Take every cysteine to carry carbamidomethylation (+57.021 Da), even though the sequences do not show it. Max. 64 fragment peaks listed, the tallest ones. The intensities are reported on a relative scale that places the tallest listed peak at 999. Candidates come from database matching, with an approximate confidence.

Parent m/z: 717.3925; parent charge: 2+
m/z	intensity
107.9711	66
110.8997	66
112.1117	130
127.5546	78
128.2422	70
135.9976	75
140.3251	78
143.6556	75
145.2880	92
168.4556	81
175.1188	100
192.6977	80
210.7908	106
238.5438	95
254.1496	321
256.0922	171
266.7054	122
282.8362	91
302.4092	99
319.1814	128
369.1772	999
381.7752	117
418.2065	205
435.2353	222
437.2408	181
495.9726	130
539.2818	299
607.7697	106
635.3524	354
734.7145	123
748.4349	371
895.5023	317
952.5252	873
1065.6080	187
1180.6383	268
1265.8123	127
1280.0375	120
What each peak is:
* 175.1188 = y1 +R
* 435.2353 = y3 +PY
* 635.3524 = y5 +VT
* 748.4349 = y6 +I
* 895.5023 = y7 +F
* 952.5252 = y8 +G
* 1065.6080 = y9 +L
* 1180.6383 = y10 +D
* 254.1496 = b2 +[Delta:H(2)C(2)]-IN
* 369.1772 = b3 +D
* 539.2818 = b5 +LG
* 418.2065 = y3-NH3
* 112.1117 = a1
Plausible peptides:
1. [Delta:H(2)C(2)]-INDLGFIVTPYR - probable, 90%
Calculated monoisotopic mass: 1432.7715 Da
Precursor error: -0.7 ppm
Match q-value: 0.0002
Protein: DNA-directed RNA polymerase (rpoB, K4LMZ7)
Protein's organism: Prevotella intermedia

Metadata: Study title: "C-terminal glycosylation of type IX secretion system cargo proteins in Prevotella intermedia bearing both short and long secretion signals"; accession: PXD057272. The sample was prepared from Prevotella intermedia ATCC 25611 = DSM 20706. Recorded for this sample: strain: ATCC 25611; medium: brain-heart infusion and tryptic soy broth with hemin, vitamin K and cysteine; time: 24 h growth. Digestion enzyme: trypsin. The experiment used Orbitrap Fusion Lumos as its mass spectrometer.